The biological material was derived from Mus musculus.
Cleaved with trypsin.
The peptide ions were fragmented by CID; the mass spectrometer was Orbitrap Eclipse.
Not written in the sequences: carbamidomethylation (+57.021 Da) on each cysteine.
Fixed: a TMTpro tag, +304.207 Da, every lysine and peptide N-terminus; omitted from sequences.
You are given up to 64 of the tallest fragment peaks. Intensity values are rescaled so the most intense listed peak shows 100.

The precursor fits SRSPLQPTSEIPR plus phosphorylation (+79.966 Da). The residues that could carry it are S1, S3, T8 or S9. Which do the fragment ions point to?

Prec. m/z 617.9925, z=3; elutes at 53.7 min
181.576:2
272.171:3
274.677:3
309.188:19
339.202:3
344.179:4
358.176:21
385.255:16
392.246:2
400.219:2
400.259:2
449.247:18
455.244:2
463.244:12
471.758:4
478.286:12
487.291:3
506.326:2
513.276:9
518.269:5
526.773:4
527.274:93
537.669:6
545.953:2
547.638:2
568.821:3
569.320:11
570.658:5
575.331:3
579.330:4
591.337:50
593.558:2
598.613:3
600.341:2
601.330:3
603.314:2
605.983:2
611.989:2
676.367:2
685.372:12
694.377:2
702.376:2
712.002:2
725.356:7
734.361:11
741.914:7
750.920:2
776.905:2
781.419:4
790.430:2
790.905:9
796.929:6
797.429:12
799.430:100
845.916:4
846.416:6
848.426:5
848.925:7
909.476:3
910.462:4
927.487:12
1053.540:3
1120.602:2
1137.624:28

The site is S3: SRS[Phospho]PLQPTSEIPR. What is seen for b2++ at 274.677 and b1+ at 392.246 fits S3 and does not fit S1. S3 fits b6++ at 527.274, y7+ at 799.430 and y10+ at 1137.624; the alternative, T8, fails to. Placement on S3 fits b6++ at 527.274, y7+ at 799.430 and y10+ at 1137.624; placement on S9 does not.

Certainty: secure
Explained peaks: 799.430: y7+; 527.274: b6++; 1137.624: y10+; 358.176: b3++; 309.188: b3-H3PO4++; 385.255: y3+; 685.372: b10-H3PO4++; 927.487: y8+; 463.244: b5++; 478.286: b6-H3PO4++; 734.361: b10++; 569.320: y10++; 790.905: b11++; 741.914: b11-H3PO4++; 725.356: b10-H2O++; 518.269: b6-H2O++; 910.462: y8-NH3+; 781.419: y7-H2O+; 339.202: internal PLQ; 1053.540: b6+; 272.171: y2+; 601.330: y5+; 274.677: b2++; 909.476: y8-H2O+; 1120.602: y10-NH3+; 400.219: y7++; 702.376: y6+; 392.246: b1+; 611.989: parent-H2O+++; 455.244: y8-H2O++